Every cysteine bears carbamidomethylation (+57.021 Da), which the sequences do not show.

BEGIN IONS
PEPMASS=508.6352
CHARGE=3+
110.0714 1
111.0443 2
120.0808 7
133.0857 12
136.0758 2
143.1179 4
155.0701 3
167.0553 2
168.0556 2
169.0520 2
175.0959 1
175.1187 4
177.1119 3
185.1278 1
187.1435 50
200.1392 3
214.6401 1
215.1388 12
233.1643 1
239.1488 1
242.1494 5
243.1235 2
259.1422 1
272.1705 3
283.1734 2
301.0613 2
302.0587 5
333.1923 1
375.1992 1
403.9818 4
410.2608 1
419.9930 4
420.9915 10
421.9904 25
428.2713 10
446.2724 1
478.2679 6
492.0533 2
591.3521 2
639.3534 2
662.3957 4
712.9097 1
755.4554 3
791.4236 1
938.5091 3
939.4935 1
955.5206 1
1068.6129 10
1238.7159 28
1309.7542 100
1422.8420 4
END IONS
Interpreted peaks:
- y1 +R, 175.1187
- y2 +P, 272.1705
- y3 +R, 428.2713
- y3^2, 214.6401
- y8, 955.5206
- y8^2, 478.2679
- y9 +L, 1068.6129
- y10^2 +L, 591.3521
- y11 +G, 1238.7159
- y12 +A, 1309.7542
- y13 +L, 1422.8420
- b2 +TL, 215.1388
- y3-H2O, 410.2608
- y5-NH3, 639.3534
- y8-NH3, 938.5091
- a2, 187.1435
- LA internal, 185.1278
- LAG internal, 242.1494
Candidate sequences:
1. TLAGLLGELLDRPR [0.99]
Theoretical neutral mass: 1522.8831 Da | Error: +0.4 ppm | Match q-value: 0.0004

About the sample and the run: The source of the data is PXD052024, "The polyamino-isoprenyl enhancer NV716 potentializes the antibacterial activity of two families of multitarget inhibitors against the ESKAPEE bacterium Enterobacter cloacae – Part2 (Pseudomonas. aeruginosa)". Sample species: Pseudomonas aeruginosa BWHPSA046. Recorded for this sample: strain: PAO1; material: total cell lysate; extract: streptavidin enrichment of desthiobiotin-clicked proteins. The peptides come from proteins digested with trypsin. Acquisition was done on Q Exactive Plus. Fragments with a clear isotope pattern were recalculated as singly charged ions.